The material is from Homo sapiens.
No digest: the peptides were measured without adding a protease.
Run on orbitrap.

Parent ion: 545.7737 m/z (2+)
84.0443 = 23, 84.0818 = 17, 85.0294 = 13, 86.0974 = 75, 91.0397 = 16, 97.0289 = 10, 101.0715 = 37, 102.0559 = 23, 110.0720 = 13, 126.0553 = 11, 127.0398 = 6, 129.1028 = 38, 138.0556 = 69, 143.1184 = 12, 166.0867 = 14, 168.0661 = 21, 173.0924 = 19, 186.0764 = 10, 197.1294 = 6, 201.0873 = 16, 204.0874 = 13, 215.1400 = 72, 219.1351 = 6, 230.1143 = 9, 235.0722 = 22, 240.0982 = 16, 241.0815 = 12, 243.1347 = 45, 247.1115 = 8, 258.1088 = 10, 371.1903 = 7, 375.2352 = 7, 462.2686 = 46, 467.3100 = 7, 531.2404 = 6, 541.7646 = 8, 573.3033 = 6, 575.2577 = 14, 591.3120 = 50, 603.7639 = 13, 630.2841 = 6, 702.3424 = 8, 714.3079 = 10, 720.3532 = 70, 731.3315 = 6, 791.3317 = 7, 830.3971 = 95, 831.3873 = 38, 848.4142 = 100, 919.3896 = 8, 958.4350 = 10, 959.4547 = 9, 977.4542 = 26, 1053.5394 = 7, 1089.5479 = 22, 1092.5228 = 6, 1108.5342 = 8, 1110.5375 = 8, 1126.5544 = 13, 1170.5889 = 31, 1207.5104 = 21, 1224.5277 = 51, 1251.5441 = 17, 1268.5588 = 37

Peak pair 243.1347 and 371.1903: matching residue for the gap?
Observed difference: 128.0556. Matching residue: glutamine (Q). Residue mass: 128.0586.

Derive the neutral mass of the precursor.
The calculation (m/z − 1.00728) × 2 returns 1089.533 Da.

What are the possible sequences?
- LEQEESRTV, high, 99%

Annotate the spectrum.
84.0443 (imm E-H2O), 86.0974 (imm L/I), 101.0715 (imm Q), 102.0559 (imm E), 215.1400 (a2+), 219.1351 (y2+), 230.1143 (EQ-CO internal), 240.0982 (EQ-H2O internal), 243.1347 (b2+), 258.1088 (EQ internal), 371.1903 (b3+), 375.2352 (y3+), 462.2686 (y4+), 573.3033 (y5-H2O+), 591.3120 (y5+), 702.3424 (y6-H2O+), 720.3532 (y6+), 830.3971 (y7-H2O+), 831.3873 (y7-NH3+), 848.4142 (y7+), 959.4547 (y8-H2O+), 977.4542 (y8+)

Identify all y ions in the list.
y2, y3, y4, y5, y6, y7 and y8.